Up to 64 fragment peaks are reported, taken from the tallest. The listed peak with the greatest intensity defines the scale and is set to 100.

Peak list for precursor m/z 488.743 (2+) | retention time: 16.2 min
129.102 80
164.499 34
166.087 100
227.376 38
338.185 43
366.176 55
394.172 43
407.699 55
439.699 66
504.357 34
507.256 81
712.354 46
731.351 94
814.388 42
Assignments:
338.185	y2 +YR
Peptide: KHQNMYR
Estimated probability: 0.60
Neutral mass: 975.471 Da

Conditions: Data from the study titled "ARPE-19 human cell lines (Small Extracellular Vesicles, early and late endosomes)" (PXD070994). Sample species: Homo sapiens. Experimental condition: strain: ARPE-19; material: small extracellular vesicles. For digestion, trypsin was used. The mass spectrometer was Q Exactive HF.